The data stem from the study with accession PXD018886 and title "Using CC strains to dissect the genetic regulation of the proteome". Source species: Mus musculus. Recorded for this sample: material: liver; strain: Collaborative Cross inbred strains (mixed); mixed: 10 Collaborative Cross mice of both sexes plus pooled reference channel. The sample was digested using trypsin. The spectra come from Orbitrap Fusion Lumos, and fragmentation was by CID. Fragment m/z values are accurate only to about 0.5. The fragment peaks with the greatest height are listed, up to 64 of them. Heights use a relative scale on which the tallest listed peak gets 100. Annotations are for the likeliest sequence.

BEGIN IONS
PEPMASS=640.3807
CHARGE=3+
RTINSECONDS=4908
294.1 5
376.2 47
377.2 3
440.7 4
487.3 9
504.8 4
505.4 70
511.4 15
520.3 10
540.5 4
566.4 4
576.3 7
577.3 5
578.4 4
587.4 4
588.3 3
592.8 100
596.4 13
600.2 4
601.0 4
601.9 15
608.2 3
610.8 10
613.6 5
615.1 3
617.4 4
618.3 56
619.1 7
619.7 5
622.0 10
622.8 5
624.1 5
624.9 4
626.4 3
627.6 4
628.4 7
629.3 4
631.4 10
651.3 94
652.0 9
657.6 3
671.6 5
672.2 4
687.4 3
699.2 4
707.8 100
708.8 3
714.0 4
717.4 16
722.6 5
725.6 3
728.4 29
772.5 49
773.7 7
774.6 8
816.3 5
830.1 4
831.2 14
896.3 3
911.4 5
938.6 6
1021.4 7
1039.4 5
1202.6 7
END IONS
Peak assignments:
376.2 → y1
377.2 → y1 13C
487.3 → b2 or y2-H2O
505.4 → y2
511.4 → b7-H2O++
520.3 → b7++
592.8 → b8-H2O++
596.4 → y8++
601.9 → b8++
618.3 → y3
619.1 → y3 13C
651.3 → b9++
707.8 → b10++
717.4 → y4
728.4 → b4
772.5 → b11++
938.6 → b6
1039.4 → b7
1202.6 → b8
Best hit: (+229.16)-QEQIPLTYVLEK(+229.16) (confidence 0.99)
Calculated monoisotopic mass: 1918.1181 Da
Intensity explained: 74%
Backbone bonds with an ion: 7 of 11
Protein: Metalloendopeptidase OMA1, mitochondrial (Oma1, Q9D8H7)
Residues: 506-517
Protein's organism: Mus musculus
Order not fixed by the main ion series: Q1-I4, P5-L6